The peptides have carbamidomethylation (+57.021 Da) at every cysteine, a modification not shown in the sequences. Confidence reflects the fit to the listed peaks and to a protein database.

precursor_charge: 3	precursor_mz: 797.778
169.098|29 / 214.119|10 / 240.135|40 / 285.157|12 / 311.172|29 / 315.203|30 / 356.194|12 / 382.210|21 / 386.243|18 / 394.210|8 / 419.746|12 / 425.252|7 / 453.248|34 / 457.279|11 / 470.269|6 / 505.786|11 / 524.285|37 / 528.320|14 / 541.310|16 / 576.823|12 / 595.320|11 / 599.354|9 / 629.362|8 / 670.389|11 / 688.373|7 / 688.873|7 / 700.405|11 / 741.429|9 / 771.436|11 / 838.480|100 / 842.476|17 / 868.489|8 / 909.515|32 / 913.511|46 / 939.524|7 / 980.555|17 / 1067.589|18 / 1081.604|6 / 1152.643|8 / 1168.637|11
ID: SKVGSVAAAAAPAAATSAAPAAAAAAPAK
Posterior probability: 99%
Modified residues: none
Elemental formula: C103H175N31O34
Calculated mass: 2390.2918 Da
Backbone bonds with an ion: 20 of 28
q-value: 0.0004
Protein match: Large ribosomal subunit protein P2 (rplp2, P22683)
Order not fixed by the main ion series: S1-V3, G4-A7, A26-K29
Peak annotations:
- y_10, 838.48
- b_11, 913.51
- int AAP, 240.14
- int PAAAAA, 453.25
- y_11, 909.52
- b_3, 315.20
- int AAAP, 311.17
- int AP, 169.10
- int PAAAA, 382.21
- y_13, 1067.59
- y_4, 386.24
- y_12, 980.56
- b_10, 842.48
- b_13++, 541.31
- y_6, 528.32
- int AAAA, 285.16
- y_10++, 419.75
- b_14++, 576.82
- b_8, 700.41
- b_9, 771.44
- y_8, 670.39
- y_14, 1168.64
- b_12++, 505.79
- y_5, 457.28
- int AAA, 214.12
- y_7, 599.35
- y_9, 741.43
- b_7, 629.36
- b_14, 1152.64
- b_13, 1081.60

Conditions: In terms of species, the sample is from Dictyostelium discoideum. Digestion was done with trypsin. The mass spectrometer used was Q Exactive, with HCD as the fragmentation method.